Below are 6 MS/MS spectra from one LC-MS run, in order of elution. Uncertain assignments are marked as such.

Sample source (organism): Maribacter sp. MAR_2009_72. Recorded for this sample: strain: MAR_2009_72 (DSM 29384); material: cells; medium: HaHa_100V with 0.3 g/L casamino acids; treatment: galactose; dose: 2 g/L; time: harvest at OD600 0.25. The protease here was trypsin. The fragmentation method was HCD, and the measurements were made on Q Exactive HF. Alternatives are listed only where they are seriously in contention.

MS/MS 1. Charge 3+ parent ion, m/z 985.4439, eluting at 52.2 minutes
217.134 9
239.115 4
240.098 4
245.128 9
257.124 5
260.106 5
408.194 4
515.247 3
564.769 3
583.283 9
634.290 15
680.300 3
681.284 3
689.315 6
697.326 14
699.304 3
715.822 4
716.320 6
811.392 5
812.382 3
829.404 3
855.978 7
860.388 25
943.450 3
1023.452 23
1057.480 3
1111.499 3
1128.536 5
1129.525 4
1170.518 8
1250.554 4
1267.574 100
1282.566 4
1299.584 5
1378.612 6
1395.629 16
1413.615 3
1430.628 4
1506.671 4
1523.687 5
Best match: IGSGAENSINNAGNMQQPFYYNGSTYR as its M+1 isotope [0.99]
What each peak is: y5+ (583.283), y6+ (697.326), y7+ (860.388), y8+ (1023.452), y9+ (1170.518), y10+ (1267.574), y10++ (634.290), y11+ (1395.629), y12+ (1523.687), b6+ (515.247), b8+ (716.320), b9+ (829.404), b10+ (943.450), b11+ (1057.480), b12+ (1128.536), b14+ (1299.584), b15+ (1430.628), y6-NH3+ (680.300), y10-NH3+ (1250.554), y11-NH3+ (1378.612), y11-H2O++ (689.315), y12-NH3+ (1506.671), b9-H2O+ (811.392), b9-NH3+ (812.382), b12-NH3+ (1111.499), b14-NH3+ (1282.566), b15-NH3+ (1413.615), internal-PF-CO (217.134), internal-PF (245.128), internal-QQ (257.124), internal-MQ (260.106), internal-PFY (408.194)

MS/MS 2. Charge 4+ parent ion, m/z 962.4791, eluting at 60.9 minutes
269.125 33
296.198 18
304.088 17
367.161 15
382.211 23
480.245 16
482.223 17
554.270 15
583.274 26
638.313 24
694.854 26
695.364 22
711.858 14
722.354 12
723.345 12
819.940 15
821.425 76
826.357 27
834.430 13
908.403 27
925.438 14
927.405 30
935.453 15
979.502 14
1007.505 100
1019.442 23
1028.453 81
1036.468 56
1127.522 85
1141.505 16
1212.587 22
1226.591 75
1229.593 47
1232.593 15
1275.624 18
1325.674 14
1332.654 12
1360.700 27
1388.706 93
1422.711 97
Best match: GRPNEPAVWPNGLPGPDIENGQQPVVVTTNETGYDK as its M+1 isotope [0.90]
What each peak is: y4+ (482.223), y5+ (583.274), y7+ (826.357), y8+ (927.405), y9+ (1028.453), y10+ (1127.522), y11+ (1226.591), y13+ (1422.711), y13++ (711.858), y23++ (1229.593), b5+ (554.270), b7+ (722.354), b8+ (821.425), b9+ (1007.505), b12+ (1275.624), b12++ (638.313), b13+ (1388.706), b13++ (694.854), b23++ (1212.587), b5-NH3++ (269.125), internal-PVV (296.198), internal-PGPD (367.161), internal-PNGL (382.211), internal-PGPDI (480.245)

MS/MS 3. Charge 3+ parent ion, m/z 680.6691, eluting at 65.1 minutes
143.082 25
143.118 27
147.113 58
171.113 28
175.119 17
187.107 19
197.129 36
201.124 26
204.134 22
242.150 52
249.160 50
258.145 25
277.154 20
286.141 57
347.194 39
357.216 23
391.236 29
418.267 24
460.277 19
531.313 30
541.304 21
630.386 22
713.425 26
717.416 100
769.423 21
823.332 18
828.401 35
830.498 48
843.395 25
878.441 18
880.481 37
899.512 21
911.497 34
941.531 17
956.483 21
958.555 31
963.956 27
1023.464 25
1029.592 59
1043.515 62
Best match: LGDVSVDDLSHYAIDGTIK + a sodium ion in place of a proton (+21.982 Da) (site open) [0.90]
What each peak is: y1+ (147.113), y4+ (418.267), y7+ (717.416), y8+ (880.481), y15++ (828.401), y18++ (963.956), b2+ (171.113), b3+ (286.141), b10+ (1023.464), y4-NH3++ (201.124), a2+ (143.118), a3+ (258.145)

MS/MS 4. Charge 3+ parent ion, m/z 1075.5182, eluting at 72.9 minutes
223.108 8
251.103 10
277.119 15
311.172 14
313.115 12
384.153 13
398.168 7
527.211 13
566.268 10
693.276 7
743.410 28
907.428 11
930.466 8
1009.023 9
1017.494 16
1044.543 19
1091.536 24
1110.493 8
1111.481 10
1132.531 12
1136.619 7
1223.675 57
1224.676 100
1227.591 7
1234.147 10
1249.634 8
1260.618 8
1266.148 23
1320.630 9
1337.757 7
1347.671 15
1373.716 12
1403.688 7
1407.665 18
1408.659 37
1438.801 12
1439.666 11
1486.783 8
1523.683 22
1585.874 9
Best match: DGASAQYGSDAIAGVM(ox)NIILKDSPNEGSATVR as its M+1 isotope [0.80]; else DGASAQ(deam)YGSDAIAGVM(ox)NIILKDSPNEGSATVR [0.10]
A deamidated peptide is hard to tell from a heavier isotope of the unmodified one.
What each peak is (best match): y9+ (930.466), y10+ (1017.494), y11+ (1132.531), y12+ (1260.618), y13+ (1373.716), y14+ (1486.783), y19++ (1009.023), y20++ (1044.543), y22++ (1136.619), y25++ (1266.148), y26++ (1347.671), b7+ (693.276), y25-CH4SO++ (1234.147), b4-H2O+ (313.115), b5-H2O+ (384.153), internal-PNEG (398.168)

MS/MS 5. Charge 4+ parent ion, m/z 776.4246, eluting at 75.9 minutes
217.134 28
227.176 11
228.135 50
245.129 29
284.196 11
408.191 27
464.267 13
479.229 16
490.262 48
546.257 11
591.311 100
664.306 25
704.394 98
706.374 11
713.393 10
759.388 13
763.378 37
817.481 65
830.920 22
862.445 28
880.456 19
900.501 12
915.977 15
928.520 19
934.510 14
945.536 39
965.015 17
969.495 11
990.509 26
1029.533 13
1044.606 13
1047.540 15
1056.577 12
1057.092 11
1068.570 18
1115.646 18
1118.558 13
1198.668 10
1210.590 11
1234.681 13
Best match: NLPFYAGQVVQQGLDKEVAVQLLTGNTAK as its M+1 isotope [0.90]
What each peak is: y5+ (490.262), y6+ (591.311), y7+ (704.394), y8+ (817.481), y9+ (945.536), y10+ (1044.606), y11+ (1115.646), y23++ (1198.668), b2+ (228.135), b7+ (763.378), b9+ (990.509), b19++ (1029.533), y9-H2O++ (464.267), y18-NH3++ (934.510), internal-PF-CO (217.134), internal-LL (227.176), internal-PF (245.129), internal-PFY (408.191), internal-PFYA (479.229), internal-PFYAGQ (664.306)

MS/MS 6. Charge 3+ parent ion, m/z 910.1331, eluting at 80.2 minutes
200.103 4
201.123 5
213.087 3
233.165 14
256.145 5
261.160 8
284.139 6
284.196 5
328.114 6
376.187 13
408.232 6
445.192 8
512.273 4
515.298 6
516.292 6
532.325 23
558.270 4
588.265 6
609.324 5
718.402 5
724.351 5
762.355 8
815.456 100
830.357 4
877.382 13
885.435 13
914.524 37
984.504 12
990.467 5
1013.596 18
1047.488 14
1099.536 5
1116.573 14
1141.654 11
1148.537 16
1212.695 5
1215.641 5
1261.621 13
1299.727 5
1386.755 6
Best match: FIDPDPSLVDNQSSAQVVPWPFIR as its M+1 isotope [0.95]
What each peak is: y4+ (532.325), y5+ (718.402), y6+ (815.456), y6++ (408.232), y7+ (914.524), y8+ (1013.596), y9+ (1141.654), y10+ (1212.695), y11+ (1299.727), y12+ (1386.755), b2+ (261.160), b3+ (376.187), b5+ (588.265), b8+ (885.435), b9+ (984.504), b10+ (1099.536), y4-NH3+ (515.298), a2+ (233.165), internal-AQ (200.103), internal-SL (201.123), internal-DP (213.087), internal-PW-CO (256.145), internal-PW (284.139), internal-DPD (328.114), internal-PSLVD (512.273), internal-PDPSLV (609.324)